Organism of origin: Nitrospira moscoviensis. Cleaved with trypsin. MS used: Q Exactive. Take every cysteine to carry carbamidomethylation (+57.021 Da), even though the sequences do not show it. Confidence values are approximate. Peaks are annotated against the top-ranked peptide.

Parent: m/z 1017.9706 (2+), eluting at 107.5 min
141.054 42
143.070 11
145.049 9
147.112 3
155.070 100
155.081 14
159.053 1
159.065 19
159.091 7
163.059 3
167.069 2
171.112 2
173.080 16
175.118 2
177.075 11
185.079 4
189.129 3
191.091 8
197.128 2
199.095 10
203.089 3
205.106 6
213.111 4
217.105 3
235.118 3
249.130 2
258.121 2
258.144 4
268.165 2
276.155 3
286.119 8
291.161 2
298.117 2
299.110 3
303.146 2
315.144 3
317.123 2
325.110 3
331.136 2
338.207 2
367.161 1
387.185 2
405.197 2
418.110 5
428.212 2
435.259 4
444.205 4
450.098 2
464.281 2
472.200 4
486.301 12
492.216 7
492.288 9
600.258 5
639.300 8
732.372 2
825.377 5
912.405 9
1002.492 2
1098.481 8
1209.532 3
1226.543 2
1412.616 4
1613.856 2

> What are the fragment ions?
ion	m/z
y1	147.11
y2	276.16
y3	405.20
y5	639.30
y6	825.38
y7	912.41
y8	1098.48
y9	1226.54
y10	1412.62
b3	338.21
b4	435.26
b5	492.29
y2-H2O	258.14
y3-H2O	387.19
y9-NH3	1209.53
a2	197.13
imm. W	159.09

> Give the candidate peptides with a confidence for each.
1) (pyro)-QILPGMWQWSWFSEEK - 99%

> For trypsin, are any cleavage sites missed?
No.